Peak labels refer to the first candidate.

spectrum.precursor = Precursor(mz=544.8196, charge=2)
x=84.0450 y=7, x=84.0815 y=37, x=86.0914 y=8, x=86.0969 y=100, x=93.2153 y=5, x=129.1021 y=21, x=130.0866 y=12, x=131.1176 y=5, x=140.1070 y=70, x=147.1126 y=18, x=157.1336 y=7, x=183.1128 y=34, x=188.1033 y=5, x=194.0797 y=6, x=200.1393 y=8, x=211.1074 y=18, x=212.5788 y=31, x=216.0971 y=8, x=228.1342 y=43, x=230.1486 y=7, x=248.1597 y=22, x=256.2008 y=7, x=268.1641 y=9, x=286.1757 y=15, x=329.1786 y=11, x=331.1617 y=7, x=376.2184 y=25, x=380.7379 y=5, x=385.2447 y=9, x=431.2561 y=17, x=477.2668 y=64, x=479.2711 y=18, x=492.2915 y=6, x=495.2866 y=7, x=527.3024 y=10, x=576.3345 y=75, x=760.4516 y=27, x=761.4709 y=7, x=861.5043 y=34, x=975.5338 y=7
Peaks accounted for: 84.0815: Imm-K-NH3, 86.0969: Imm-L/I, 129.1021: y1-H2O, 130.0866: y1-NH3, 147.1126: y1, 188.1033: internal NT-CO, 200.1393: a2, 211.1074: b2-NH3, 216.0971: internal NT, 228.1342: b2, 230.1486: y2-H2O, 248.1597: y2, 268.1641: internal TK[+56.0262]-H2O, 286.1757: internal TK[+56.0262], 329.1786: b3, 331.1617: internal TGAT, 376.2184: y4, 385.2447: internal TK[+56.0262]V, 431.2561: y8(2+), 477.2668: y5, 479.2711: y9-H2O(2+), 495.2866: b4-H2O, 576.3345: y6, 760.4516: y7, 861.5043: y8, 975.5338: y9
Putative peptide: LNTK[+56.0262]VTGATK, probability 0.90
Molecular formula: C47H85N13O16
Theoretical neutral mass: 1087.6237 Da
Matched intensity: 75%
Protein: Dihydrolipoyl dehydrogenase, mitochondrial (Dld, O08749)
Location: 274-283
Taxon: Mus musculus
Neutral mass: 1087.625 Da
Residues whose order the peaks leave open: G7-A8

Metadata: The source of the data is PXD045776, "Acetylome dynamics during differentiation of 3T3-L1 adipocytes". The sample was obtained from Mus musculus. The study follows how protein lysine acetylation changes during differentiation of mouse 3T3-L1 preadipocytes into mature adipocytes. Cells were sampled at the start of differentiation (day 0), an intermediate stage (day 5) and a terminal stage (day 10) in triplicate, and acetylated peptides were enriched and quantified label-free. Recorded for this sample: strain: 3T3-L1; material: differentiating adipocyte cells; extract: acetyl-lysine peptide immunoaffinity enrichment. Proteolytic enzyme: trypsin. Acquired on Q Exactive HF.